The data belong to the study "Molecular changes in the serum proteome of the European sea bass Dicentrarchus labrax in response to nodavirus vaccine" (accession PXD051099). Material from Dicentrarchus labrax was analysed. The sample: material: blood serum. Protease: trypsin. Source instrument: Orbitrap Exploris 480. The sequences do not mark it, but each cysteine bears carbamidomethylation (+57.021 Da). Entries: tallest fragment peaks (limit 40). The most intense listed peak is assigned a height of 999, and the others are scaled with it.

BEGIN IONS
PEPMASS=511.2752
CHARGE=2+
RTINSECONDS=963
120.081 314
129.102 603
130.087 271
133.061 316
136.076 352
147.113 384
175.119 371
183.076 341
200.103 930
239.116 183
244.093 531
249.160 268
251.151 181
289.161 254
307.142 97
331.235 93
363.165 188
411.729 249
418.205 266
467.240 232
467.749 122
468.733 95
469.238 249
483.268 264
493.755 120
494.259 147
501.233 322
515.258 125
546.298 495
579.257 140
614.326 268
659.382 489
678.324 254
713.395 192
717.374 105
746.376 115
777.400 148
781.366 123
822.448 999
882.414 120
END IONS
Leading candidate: AQYLKENR, 99%
Molecular formula: C44H72N14O14
Precursor error: +0.6 ppm
Matched intensity: 50%
Backbone bonds with an ion: 6 of 7
Measured neutral mass: 1020.536 Da
Order not fixed by the main ion series: A1-Q2
Peak identities: 136.076 (Y immonium); 175.119 (y1); 183.076 (b2-NH3); 200.103 (b2); 244.093 (int EN); 289.161 (y2); 363.165 (b3); 411.729 (y6^2); 418.205 (y3); 467.240 (y7-NH3^2); 546.298 (y4); 659.382 (y5); 822.448 (y6)